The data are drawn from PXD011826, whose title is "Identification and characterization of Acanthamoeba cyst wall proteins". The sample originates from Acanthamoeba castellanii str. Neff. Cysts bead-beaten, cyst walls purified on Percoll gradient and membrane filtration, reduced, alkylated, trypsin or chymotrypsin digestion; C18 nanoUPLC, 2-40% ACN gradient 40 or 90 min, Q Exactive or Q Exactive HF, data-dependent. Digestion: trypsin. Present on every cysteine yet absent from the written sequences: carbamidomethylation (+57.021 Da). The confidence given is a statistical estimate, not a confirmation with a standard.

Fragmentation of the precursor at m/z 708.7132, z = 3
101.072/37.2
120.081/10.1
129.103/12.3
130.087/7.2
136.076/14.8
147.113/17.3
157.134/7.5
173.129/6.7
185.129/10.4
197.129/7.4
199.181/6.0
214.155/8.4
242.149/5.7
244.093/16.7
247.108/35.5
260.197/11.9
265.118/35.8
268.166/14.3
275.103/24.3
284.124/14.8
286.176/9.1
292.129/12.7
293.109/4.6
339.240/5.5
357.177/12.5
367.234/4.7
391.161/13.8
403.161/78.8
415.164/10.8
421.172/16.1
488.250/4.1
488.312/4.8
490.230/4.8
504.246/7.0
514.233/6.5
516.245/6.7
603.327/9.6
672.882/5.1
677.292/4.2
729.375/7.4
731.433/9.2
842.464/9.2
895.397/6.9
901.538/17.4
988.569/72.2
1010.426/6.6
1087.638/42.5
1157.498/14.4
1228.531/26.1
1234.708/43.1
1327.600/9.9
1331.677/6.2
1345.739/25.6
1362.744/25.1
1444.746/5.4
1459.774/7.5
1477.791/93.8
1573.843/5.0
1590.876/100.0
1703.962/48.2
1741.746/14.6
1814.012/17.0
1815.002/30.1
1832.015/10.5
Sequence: EYQIIDQFVSGLKDEVLK
How sure: 0.99
Calculated mass: 2123.1150 Da | Precursor error: +1.3 ppm | Explained intensity: 75% | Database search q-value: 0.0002 | From protein: Small ribosomal subunit protein uS5 (ACA1_048210, L8GFS4) | Observed mass: 2123.118 Da | Order not shown by the fragments: E1-Y2, D6-Q7, G11-L12, K13-D14, E15-V16
Ion assignments:
| m/z | ion |
|---|---|
| 101.072 | imm Q |
| 120.081 | imm F |
| 129.103 | y1-H2O |
| 130.087 | y1-NH3 |
| 136.076 | imm Y |
| 147.113 | y1 |
| 214.155 | internal QI-CO |
| 242.149 | internal QI |
| 244.093 | internal DQ |
| 260.197 | y2 |
| 265.118 | a2 |
| 275.103 | b2-H2O |
| 292.129 | internal YQ |
| 357.177 | internal IDQ |
| 391.161 | internal DQF |
| 403.161 | b3-H2O |
| 421.172 | b3 |
| 488.312 | y4 |
| 490.230 | internal DQFV |
| 504.246 | internal IDQF |
| 516.245 | b4-H2O |
| 672.882 | y12-H2O(2+) |
| 731.433 | y6 |
| 901.538 | y8 |
| 988.569 | y9 |
| 1087.638 | y10 |
| 1234.708 | y11 |
| 1345.739 | y12-NH3 |
| 1459.774 | y13-H2O |
| 1477.791 | y13 |
| 1573.843 | y14-NH3 |
| 1590.876 | y14 |
| 1703.962 | y15 |
| 1814.012 | y16-H2O |
| 1815.002 | y16-NH3 |
| 1832.015 | y16 |